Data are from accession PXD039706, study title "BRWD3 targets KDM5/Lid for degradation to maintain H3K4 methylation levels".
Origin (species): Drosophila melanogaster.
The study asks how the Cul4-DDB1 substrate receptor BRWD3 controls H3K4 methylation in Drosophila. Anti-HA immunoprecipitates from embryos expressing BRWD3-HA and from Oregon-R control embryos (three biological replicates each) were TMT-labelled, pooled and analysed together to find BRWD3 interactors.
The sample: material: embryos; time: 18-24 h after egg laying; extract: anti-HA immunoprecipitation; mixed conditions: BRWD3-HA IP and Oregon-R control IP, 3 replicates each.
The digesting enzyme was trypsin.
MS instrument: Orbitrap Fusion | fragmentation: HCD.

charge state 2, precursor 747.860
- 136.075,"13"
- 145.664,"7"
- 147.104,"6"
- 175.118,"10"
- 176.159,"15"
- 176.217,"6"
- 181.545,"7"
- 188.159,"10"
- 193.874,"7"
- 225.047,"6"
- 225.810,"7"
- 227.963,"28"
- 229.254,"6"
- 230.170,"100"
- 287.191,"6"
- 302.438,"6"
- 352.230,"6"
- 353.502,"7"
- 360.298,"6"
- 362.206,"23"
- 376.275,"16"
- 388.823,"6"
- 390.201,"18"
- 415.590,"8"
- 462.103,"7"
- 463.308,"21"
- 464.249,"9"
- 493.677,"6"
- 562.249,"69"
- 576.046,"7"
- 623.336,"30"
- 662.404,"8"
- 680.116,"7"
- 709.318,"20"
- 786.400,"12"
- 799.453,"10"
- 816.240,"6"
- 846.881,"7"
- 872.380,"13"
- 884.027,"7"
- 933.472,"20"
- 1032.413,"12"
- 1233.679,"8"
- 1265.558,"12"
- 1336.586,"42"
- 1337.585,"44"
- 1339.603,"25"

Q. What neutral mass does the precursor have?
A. Computed: 1493.705 Da. Method: (m/z − 1.00728) × 2.

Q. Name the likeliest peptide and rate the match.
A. [TMT6plex]-C[Carbamidomethyl]GDFYC[Carbamidomethyl]SK[TMT6plex]
How sure: 99%

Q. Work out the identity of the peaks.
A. Imm-Y 136.075 | tag ion 230.170 | a1 362.206 | y1 376.275 | b1 390.201 | y2 463.308 | b3 562.249 | y3 623.336 | b4 709.318 | y4 786.400 | b5 872.380 | y5 933.472 | b6 1032.413

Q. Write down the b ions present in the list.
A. b1, b3, b4, b5 and b6.